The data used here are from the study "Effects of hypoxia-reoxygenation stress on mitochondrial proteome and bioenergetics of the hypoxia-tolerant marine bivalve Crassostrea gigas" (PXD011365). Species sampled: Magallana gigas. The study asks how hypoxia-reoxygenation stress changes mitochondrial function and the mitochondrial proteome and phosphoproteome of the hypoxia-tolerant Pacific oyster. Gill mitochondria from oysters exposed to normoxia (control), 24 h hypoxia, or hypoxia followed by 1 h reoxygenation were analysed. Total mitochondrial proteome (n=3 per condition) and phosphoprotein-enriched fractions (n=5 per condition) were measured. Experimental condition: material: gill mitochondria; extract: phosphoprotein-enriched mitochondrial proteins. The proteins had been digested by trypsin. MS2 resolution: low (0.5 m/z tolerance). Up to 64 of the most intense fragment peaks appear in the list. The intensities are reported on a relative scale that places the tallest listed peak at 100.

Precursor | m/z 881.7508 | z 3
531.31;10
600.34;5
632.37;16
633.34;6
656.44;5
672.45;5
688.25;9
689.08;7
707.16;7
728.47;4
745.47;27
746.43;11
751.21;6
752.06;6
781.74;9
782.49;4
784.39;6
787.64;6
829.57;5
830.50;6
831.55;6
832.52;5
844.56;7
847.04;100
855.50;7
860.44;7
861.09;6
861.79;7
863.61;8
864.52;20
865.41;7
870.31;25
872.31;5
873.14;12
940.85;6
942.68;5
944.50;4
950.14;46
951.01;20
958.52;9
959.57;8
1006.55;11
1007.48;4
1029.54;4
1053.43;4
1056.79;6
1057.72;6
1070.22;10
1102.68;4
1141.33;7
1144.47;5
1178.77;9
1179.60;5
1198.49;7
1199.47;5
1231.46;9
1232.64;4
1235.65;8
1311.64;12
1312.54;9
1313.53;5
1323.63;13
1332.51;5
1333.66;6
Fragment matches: y4 = 531.31, y5 +T = 632.37, y6 +L = 745.47, y7 +V = 844.56, y8 +N = 958.52, y9 +A = 1029.54, y14^2 = 752.06, b11 = 1198.49, b12 +I = 1311.64, b12^2 = 656.44, b18^2 = 950.14, b19^2 +L = 1006.55, b22^2 +TNE = 1178.77, b9-NH3 = 1053.43, y5 iso1 = 633.34, y6 iso1 = 746.43, b11 iso1 = 1199.47, b12 iso1 = 1312.54
Likeliest peptide: LYNDM(+15.99)AC(+57.02)SVAGITSDANVLTNELR, probability 0.99
Mods: oxidation on M5 and carbamidomethylation on C7 | Formula: C109H179N31O41S2 | Monoisotopic mass: 2642.2316 Da | Intensity explained: 32% | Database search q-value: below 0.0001 | Observed mass: 2642.231 Da | Order taken from the database: L1-A10, T13-D15, N21-E22, L23-R24